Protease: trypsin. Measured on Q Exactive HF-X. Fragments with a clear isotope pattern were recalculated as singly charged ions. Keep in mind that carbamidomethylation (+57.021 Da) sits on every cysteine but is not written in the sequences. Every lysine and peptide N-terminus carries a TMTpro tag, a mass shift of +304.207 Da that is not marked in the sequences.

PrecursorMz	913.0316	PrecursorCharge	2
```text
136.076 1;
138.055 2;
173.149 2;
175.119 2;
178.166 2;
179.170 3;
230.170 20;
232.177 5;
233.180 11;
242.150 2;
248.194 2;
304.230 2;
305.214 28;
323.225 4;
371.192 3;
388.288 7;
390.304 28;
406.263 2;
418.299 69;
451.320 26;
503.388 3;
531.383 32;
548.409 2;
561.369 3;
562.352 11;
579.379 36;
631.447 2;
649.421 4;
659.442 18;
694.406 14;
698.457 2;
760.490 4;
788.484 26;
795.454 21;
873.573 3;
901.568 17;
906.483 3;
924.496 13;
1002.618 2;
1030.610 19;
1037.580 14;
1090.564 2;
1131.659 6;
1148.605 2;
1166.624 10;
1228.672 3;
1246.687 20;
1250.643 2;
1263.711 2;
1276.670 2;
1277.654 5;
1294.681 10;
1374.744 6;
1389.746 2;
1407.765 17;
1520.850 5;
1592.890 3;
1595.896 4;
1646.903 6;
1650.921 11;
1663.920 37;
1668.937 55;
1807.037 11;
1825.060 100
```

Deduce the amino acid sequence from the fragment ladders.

For the precursor at m/z 913.0316 in charge state 2+, the neutral mass is 1824.049 Da.

Stepping through the y ions from the C-terminus, beginning from water plus a proton (19.018):
y1 451.320: +432.302 = K(+304.21)
y2 579.379: +128.059 = Q
y3 694.406: +115.027 = D
y4 795.454: +101.048 = T
y5 924.496: +129.042 = E
y6 1037.580: +113.084 = L/I
y7 1166.624: +129.044 = E
y8 1294.681: +128.057 = Q
y9 1407.765: +113.084 = L/I
What is left from the last y ion to MH+: 417.29 = L/I with the terminal +304.21

b ladder (N-terminus first), start = proton (1.007):
b1 418.299: +417.292 = L/I with the terminal +304.21
b2 531.383: +113.084 = L/I
b3 659.442: +128.059 = Q
b4 788.484: +129.042 = E
b5 901.568: +113.084 = L/I
b6 1030.610: +129.042 = E
b7 1131.659: +101.049 = T
b8 1246.687: +115.028 = D
b9 1374.744: +128.057 = Q
From the final b ion to the whole peptide (MH+ minus water): 432.30 = K(+304.21)

The peptide in the match is IIQELETDQK, at 1824.049 Da by calculation. The steps do not tell L from I, so the letters chosen there are not shown by the ladders.

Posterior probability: 99%
Interpreted peaks:
  242.150 int. IQ
  305.214 intact tag
  371.192 int. IQE
  390.304 a1
  418.299 b1
  451.320 y1
  503.388 a2
  531.383 b2
  561.369 y2-H2O
  562.352 y2-NH3
  579.379 y2
  631.447 a3
  659.442 b3
  694.406 y3
  760.490 a4
  788.484 b4
  795.454 y4
  873.573 a5
  901.568 b5
  906.483 y5-H2O
  924.496 y5
  1002.618 a6
  1030.610 b6
  1037.580 y6
  1131.659 b7
  1148.605 y7-H2O
  1166.624 y7
  1228.672 b8-H2O
  1246.687 b8
  1276.670 y8-H2O
  1277.654 y8-NH3
  1294.681 y8
  1374.744 b9
  1389.746 y9-H2O
  1407.765 y9
  1825.060 precursor